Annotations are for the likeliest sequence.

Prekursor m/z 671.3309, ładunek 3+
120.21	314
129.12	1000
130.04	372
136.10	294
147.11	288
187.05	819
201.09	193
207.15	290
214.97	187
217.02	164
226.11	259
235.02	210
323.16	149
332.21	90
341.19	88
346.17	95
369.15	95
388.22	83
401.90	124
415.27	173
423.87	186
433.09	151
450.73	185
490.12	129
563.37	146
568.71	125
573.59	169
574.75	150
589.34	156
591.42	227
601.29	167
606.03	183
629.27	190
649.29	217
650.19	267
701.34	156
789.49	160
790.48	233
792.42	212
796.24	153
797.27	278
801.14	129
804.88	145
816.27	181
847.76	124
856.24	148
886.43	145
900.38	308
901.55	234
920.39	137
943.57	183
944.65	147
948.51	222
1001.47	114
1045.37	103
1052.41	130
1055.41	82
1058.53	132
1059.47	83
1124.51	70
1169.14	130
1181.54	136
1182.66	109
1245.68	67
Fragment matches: 147.11 y1; 415.27 y7++; 900.38 y8; 450.73 y8++; 217.02 b2; 187.05 b3++; 629.27 b6; 886.43 b9; 650.19 b13++; 701.34 b14++; 129.12 y1-H2O
Proposed sequence: ESRAKGSGLILADCSM[+15.9949]TEK, probability 98%
Molecular formula: C81H142N24O31S2
Theoretical neutral mass: 2010.9714 Da
Precursor mass error: -0.3 ppm
Cleavages seen: 9 of 18
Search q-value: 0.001
Source protein: G-protein coupled receptor family C group 6 member A (LOC108716157, A0A8J1KTX1)
Species: Xenopus laevis
Neutral mass: 2010.971 Da
Residues whose order the peaks leave open: E1-S2, A4-G6, S7-L9, S15-E18

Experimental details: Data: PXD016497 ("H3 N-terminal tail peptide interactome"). Taxonomy: Xenopus laevis. Proteins were subjected to digestion with trypsin. Instrument and fragmentation method: Orbitrap Fusion, HCD. Expect fragment mass errors of up to 0.5 m/z.